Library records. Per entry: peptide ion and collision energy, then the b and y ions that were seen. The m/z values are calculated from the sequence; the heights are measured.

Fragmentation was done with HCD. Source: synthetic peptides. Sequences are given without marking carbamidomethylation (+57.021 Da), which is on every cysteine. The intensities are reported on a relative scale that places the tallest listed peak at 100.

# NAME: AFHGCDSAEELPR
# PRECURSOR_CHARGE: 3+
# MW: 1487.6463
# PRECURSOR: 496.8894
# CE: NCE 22
Mass         int          label
136.589      1            y2²⁺
175.119      7            y1
193.132      2            y3²⁺
272.172      51           y2
322.174      11           y5²⁺
344.629      4            b6²⁺
357.693      7            y6²⁺
385.256      35           y3
388.145      29           b7²⁺
423.664      17           b8²⁺
488.185      23           b9²⁺
514.298      85           y4
552.706      10           b10²⁺
609.248      3            b11²⁺
643.341      100          y5
688.251      15           b6
714.378      16           y6
775.283      30           b7
801.410      3            y7
846.320      42           b8
975.362      14           b9
1104.405     9            b10
END

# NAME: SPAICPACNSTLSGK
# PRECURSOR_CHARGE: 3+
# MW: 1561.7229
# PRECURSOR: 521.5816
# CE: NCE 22
Mass         int          label
185.092      17           b2
256.129      22           b3
291.166      13           y3
369.213      18           b4
404.250      16           y4
433.705      15           y8²⁺
505.298      41           y5
517.750      22           y10²⁺
529.244      100          b5
592.330      28           y6
597.766      25           y11²⁺
626.297      16           b6
697.334      59           b7
706.373      48           y7
857.364      13           b8
866.404      39           y8
971.407      13           b9
END

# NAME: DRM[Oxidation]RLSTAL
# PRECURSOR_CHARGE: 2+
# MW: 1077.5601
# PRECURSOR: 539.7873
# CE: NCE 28
Mass         int          label
132.102      7            y1
203.139      9            y2
272.135      2            b2
288.140      3            b4²⁺
304.187      1            y3
344.682      2            b5²⁺
388.198      2            b6²⁺
419.171      1            b3
438.721      3            b7²⁺
474.240      9            b8²⁺
482.274      100          y8²⁺
575.272      1            b4
660.404      2            y6
807.439      3            y7
END

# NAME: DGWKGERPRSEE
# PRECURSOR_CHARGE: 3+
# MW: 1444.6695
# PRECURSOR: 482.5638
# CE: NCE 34
Mass         int          label
148.060      6            y1
173.056      4            b2
277.103      1            y2
309.148      1            y5²⁺
359.135      2            b3
387.199      5            y6²⁺
415.201      3            b7²⁺
451.720      2            y7²⁺
480.231      78           y8²⁺
541.778      1            b9²⁺
544.278      100          y9²⁺
585.294      1            b10²⁺
617.289      5            y5
637.318      20           y10²⁺
649.815      1            b11²⁺
665.829      12           y11²⁺
673.294      1            b6
END

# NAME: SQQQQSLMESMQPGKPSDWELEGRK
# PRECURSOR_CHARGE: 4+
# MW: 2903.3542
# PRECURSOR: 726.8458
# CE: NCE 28
Mass         int          label
147.113      7            y1
216.098      31           b2
301.685      5            y5²⁺
344.156      11           b3
360.235      4            y3
459.246      7            y7²⁺
472.215      11           b4
500.260      11           y13³⁺
600.274      4            b5
602.362      5            y5
608.801      9            y10²⁺
615.637      8            y16³⁺
658.651      9            y17³⁺
701.360      5            y12²⁺
702.331      18           y18³⁺
740.026      8            y19³⁺
749.886      100          y13²⁺
769.037      7            y20³⁺
800.390      9            b7
811.723      9            y21³⁺
813.915      11           y14²⁺
854.409      5            y22³⁺
879.436      10           y15²⁺
897.095      12           y23³⁺
917.484      9            y7
922.952      14           y16²⁺
987.473      21           y17²⁺
1052.993     9            y18²⁺
1216.596     10           y10
END

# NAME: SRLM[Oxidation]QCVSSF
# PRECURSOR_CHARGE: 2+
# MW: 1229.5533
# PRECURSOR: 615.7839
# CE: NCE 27
Mass         int          label
166.086      54           y1
244.140      4            b2
253.118      65           y2
316.663      6            b5²⁺
340.150      21           y3
357.224      2            b3
396.678      29           b6²⁺
439.219      2            y4
446.212      20           b7²⁺
489.728      18           b8²⁺
504.260      15           b4
533.244      6            b9²⁺
599.249      3            y5
632.318      22           b5
727.308      2            y6
792.349      36           b6
891.418      100          b7
978.450      68           b8
1065.482     24           b9
END

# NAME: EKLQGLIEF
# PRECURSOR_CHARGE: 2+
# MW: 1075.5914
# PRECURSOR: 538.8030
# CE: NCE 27
Mass         int          label
166.086      100          y1
258.145      5            b2
295.129      26           y2
335.200      4            b6²⁺
371.229      9            b3
391.742      2            b7²⁺
408.213      11           y3
456.263      3            b8²⁺
474.282      1            y8²⁺
499.287      12           b4
556.309      3            b5
578.318      3            y5
669.393      25           b6
706.377      3            y6
782.477      37           b7
819.461      3            y7
911.520      38           b8
947.556      1            y8
END

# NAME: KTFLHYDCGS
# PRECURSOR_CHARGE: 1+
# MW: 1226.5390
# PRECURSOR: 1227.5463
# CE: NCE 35
Mass         int          label
230.150      5            b2
323.102      15           y3
377.218      7            b3
438.129      6            y4
490.302      13           b4
601.192      11           y5
627.361      88           b5
738.251      100          y6
790.425      26           b6
851.335      10           y7
905.452      15           b7
END

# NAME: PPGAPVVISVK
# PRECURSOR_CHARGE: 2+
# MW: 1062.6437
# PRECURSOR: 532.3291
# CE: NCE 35
Mass         int          label
147.113      57           y1
195.113      6            b2
246.181      12           y2
252.134      6            b3
323.171      24           b4
333.213      21           y3
371.247      6            y7²⁺
446.297      9            y4
483.803      100          y10²⁺
519.293      16           b6
545.366      5            y5
618.361      34           b7
731.445      9            b8
741.487      31           y7
812.524      4            y8
818.477      11           b9
869.545      27           y9
966.598      31           y10
END

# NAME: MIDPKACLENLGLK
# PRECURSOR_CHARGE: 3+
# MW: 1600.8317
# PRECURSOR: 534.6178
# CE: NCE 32
Mass         int          label
147.113      4            y1
245.132      6            b2
260.197      2            y2
317.218      4            y3
360.159      2            b3
408.691      1            b7²⁺
430.302      2            y4
473.755      1            y8²⁺
544.345      3            y5
573.321      11           y10²⁺
621.847      100          y11²⁺
673.388      5            y6
679.361      8            y12²⁺
735.903      5            y13²⁺
786.472      5            y7
816.374      1            b7
929.458      1            b8
946.503      10           y8
1017.540     23           y9
1145.635     2            y10
1242.688     1            y11
END

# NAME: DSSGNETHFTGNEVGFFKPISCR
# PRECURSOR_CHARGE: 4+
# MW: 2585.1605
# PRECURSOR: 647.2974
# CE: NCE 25
Mass         int          label
175.119      1            y1
203.066      29           b2
290.098      1            b3
316.663      2            y5²⁺
380.710      1            y6²⁺
404.218      1            y10³⁺
422.182      1            y3
454.245      2            y7²⁺
461.163      1            b5
485.247      1            y12³⁺
527.779      1            y8²⁺
556.289      17           y9²⁺
590.205      1            b6
605.824      9            y10²⁺
632.318      15           y5
632.646      3            y16³⁺
666.328      10           y17³⁺
670.345      3            y11²⁺
688.771      1            b13²⁺
709.342      7            y18³⁺
727.366      2            y12²⁺
747.357      13           y19³⁺
755.877      9            y13²⁺
766.364      47           y20³⁺
795.374      100          y21³⁺
806.401      7            y14²⁺
824.385      5            y22³⁺
879.935      5            y15²⁺
907.482      2            y7
948.465      2            y16²⁺
1111.572     2            y9
END

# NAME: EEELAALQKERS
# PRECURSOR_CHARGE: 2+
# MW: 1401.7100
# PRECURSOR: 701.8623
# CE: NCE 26
Mass         int          label
259.092      19           b2
262.151      12           y2
388.135      45           b3
391.194      14           y3
416.238      5            y7²⁺
451.756      13           y8²⁺
501.219      17           b4
508.298      28           y9²⁺
519.289      24           y4
572.256      17           b5
572.820      51           y10²⁺
637.341      23           y11²⁺
643.293      20           b6
647.347      47           y5
649.341      28           b11²⁺
756.377      9            b7
760.431      56           y6
831.468      93           y7
884.436      3            b8
902.505      100          y8
1012.531     2            b9
1015.589     32           y9
1141.573     6            b10
1144.632     22           y10
END

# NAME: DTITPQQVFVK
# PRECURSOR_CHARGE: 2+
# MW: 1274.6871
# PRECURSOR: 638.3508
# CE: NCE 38
Mass         int          label
147.113      33           y1
217.082      59           b2
246.181      19           y2
330.166      10           b3
393.250      35           y3
423.248      38           y7²⁺
431.214      18           b4
473.771      2            y8²⁺
492.318      30           y4
620.377      27           y5
748.435      21           y6
845.488      100          y7
946.536      31           y8
1059.620     4            y9
END

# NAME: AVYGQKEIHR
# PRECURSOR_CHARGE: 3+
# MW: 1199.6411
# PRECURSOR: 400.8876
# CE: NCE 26
Mass         int          label
156.593      1            y2²⁺
171.113      8            b2
175.119      4            y1
213.135      1            y3²⁺
277.656      1            y4²⁺
312.178      3            y2
334.176      1            b3
341.703      2            y5²⁺
388.701      1            b7²⁺
391.198      1            b4
405.733      2            y6²⁺
425.262      3            y3
434.243      20           y7²⁺
515.775      100          y8²⁺
519.256      1            b5
554.305      6            y4
565.309      9            y9²⁺
682.399      5            y5
776.394      1            b7
810.458      1            y6
867.480      1            y7
END